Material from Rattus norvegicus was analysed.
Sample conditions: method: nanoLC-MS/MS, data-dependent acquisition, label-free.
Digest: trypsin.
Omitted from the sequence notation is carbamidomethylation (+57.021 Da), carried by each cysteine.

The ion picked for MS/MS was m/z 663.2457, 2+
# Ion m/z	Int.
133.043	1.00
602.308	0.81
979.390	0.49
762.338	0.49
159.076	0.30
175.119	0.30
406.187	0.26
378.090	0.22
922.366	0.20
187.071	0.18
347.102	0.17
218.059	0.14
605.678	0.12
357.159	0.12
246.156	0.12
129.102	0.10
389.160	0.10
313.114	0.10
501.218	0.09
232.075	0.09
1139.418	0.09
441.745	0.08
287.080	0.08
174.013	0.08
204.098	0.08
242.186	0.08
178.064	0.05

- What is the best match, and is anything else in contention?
  1) DACGCCPVCAR, probability 0.99

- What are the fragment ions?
  m/z 175.119: y1
m/z 246.156: y2
m/z 406.187: y3
m/z 602.308: y5
m/z 762.338: y6
m/z 922.366: y7
m/z 979.390: y8
m/z 1139.418: y9
m/z 187.071: b2
m/z 347.102: b3
m/z 389.160: y3-NH3
m/z 159.076: a2
m/z 218.059: int. CG
m/z 232.075: int. AC
m/z 357.159: int. CPV
m/z 378.090: int. CGC
m/z 133.043: C(cam) immonium

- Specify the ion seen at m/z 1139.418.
  The peak at m/z 1139.418 is the ion y9, which here means the last 9 residues (CGCCPVCAR), charge 1+.

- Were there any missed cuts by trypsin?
  No missed sites.

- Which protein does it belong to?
  Insulin-like growth factor binding protein 7 (Igfbp7, F1M9B2), residues 146 to 156.

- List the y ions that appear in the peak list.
  y1, y2, y3, y5, y6, y7, y8 and y9.